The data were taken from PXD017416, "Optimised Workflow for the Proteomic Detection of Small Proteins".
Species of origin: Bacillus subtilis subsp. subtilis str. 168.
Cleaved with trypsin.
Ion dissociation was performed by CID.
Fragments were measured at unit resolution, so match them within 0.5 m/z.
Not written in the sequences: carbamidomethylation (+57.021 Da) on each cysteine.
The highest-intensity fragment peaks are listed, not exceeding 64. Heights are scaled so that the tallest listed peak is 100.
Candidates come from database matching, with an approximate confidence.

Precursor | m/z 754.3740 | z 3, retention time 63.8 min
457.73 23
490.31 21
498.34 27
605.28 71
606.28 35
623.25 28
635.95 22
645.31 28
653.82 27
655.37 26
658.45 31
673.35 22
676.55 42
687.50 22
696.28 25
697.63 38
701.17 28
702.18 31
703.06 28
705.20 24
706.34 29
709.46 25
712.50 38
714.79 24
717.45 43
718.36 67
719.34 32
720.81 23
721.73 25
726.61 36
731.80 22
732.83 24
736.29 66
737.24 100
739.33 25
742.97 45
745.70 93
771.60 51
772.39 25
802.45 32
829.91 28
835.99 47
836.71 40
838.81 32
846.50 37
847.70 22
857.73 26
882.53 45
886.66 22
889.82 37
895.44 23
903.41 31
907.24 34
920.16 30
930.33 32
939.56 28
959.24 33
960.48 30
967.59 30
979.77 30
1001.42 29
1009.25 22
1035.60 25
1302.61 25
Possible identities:
#1 GVDLICIPAFTDIQIDGEER: 99%
Mods: only the fixed ones | Formula: C98H157N25O34S | Calculated mass: 2260.1045 Da | Precursor mass error: -1.9 ppm | Matched intensity: 32% | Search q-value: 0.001 | Stretches of unproven order: G1-I5, F10-D12, G17-E18, E19-R20
Peak identities: 490.31: y4, 605.28: y5, 718.36: y6, 846.50: y7, 697.63: y12^2, 745.70: y13^2, 802.45: y14^2, 882.53: y15^2, 498.34: b5, 658.45: b6, 771.60: b7, 939.56: b9, 1302.61: b12, 886.66: b16^2, 979.77: b18^2, 606.28: y5+i, 719.34: y6+i